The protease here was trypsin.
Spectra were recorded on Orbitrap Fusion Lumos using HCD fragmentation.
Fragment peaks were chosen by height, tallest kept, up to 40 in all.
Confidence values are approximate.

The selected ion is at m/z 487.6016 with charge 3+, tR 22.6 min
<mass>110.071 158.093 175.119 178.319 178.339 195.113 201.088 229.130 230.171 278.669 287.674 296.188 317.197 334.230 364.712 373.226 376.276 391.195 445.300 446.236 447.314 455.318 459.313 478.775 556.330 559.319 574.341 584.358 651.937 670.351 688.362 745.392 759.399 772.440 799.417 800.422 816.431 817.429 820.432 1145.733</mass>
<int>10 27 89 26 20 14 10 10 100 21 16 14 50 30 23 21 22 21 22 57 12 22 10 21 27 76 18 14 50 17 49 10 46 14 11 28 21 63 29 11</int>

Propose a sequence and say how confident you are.
SK[+229.1629]EQAELEAAR
Estimated confidence: 99%
Other possibilities: none

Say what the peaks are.
y1 = 175.119; y3 = 317.197; y4 = 446.236; y5 = 559.319; y6 = 688.362; y7 = 759.399; b2 = 445.300; b3 = 574.341; b3 2+ = 287.674; y1-NH3 = 158.093; y2-NH3 = 229.130; y6-H2O = 670.351; b3-H2O = 556.330; b3-H2O 2+ = 278.669; internal AE = 201.088; whole tag = 230.171

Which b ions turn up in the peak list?
b2 and b3.

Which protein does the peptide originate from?
Plectin (PLEC, Q15149), residues 2098 to 2108.